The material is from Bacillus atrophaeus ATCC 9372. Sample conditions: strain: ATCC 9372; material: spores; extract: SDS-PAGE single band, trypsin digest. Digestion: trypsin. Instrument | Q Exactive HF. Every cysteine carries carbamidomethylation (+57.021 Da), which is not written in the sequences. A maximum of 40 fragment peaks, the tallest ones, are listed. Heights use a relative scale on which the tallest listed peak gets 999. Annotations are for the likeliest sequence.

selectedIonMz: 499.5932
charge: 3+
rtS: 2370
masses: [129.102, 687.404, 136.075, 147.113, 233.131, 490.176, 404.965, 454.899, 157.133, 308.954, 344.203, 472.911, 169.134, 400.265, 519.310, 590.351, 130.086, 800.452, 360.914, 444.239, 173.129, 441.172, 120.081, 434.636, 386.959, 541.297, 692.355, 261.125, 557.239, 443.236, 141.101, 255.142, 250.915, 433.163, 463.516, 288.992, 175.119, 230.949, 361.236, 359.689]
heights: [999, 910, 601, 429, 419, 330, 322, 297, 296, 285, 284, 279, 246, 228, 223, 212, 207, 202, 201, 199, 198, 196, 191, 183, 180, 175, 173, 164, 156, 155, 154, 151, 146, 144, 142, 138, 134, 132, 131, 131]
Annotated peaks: 147.113 (y1 +K), 519.310 (y5), 590.351 (y6 +A), 687.404 (y7 +P), 344.203 (y7²⁺), 261.125 (b2 +M(ox)I), 129.102 (y1-H2O), 130.086 (y1-NH3), 233.131 (a2), 541.297 (internal PATTAV), 136.075 (imm. Y)
Match: M(ox)IEEKYPATTAVK
Confidence in the match: probable
Mods: oxidation on M1 | Molecular formula: C66H109N15O22S | Monoisotopic mass: 1495.7592 Da | Precursor mass error: -1.0 ppm | Backbone bonds with an ion: 5 of 12 | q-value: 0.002 | Neutral mass: 1495.758 Da